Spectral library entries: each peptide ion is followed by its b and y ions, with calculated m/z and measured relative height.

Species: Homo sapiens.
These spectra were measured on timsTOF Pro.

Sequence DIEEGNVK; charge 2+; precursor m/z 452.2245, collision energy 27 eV
[229.118,311] b2, [246.181,999] y2, [360.224,695] y3,
[417.246,827] y4, [546.288,503] y5, [675.331,794] y6,
[757.336,582] b7

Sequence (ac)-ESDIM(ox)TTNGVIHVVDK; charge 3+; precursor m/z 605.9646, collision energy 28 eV
[299.171,928] y5^2, [361.208,999] y3, [460.277,80] y4,
[597.336,758] y5, [710.420,749] y6, [728.343,303] b13^2,
[777.877,812] b14^2, [809.488,785] y7, [866.509,446] y8

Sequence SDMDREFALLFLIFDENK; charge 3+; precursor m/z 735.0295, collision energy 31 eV
[476.695,999] b8^2, [505.225,254] y4, [533.237,563] b9^2,
[652.294,242] y5, [663.313,206] b11^2, [765.378,545] y6,
[878.462,309] y7, [952.383,266] b8, [1025.530,363] y8,
[1065.467,623] b9, [1138.614,272] y9, [1178.551,357] b10,
[1251.698,436] y10

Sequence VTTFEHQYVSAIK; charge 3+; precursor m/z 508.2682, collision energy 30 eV
[260.197,842] y2, [331.234,471] y3, [473.261,214] y8^2,
[517.334,335] y5, [611.317,999] y10^2, [661.841,557] y11^2,
[680.398,521] y6, [712.364,492] y12^2, [808.456,564] y7,
[945.515,692] y8, [1006.463,814] b8

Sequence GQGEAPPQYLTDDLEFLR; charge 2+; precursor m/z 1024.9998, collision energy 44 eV
[564.314,246] y4, [677.398,715] y5, [792.425,999] y6,
[907.452,461] y7, [1121.584,369] y9, [1412.706,784] y11

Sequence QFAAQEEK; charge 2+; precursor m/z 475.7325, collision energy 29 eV
[276.155,681] y2, [405.198,770] y3, [533.257,670] y4,
[604.294,999] y5, [675.310,464] b6, [675.331,546] y6,
[822.399,400] y7

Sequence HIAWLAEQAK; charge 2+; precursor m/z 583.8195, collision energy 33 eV
[218.150,751] y2, [475.251,531] y4, [508.267,352] b4,
[546.288,860] y5, [659.372,312] y6, [692.388,514] b6,
[845.452,358] y7, [916.489,999] y8, [949.489,341] b8,
[1029.573,306] y9

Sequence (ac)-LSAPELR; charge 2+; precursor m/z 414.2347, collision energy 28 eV
[243.134,521] b2, [288.203,527] y2, [314.171,445] b3,
[411.224,401] b4, [417.246,999] y3, [540.266,604] b5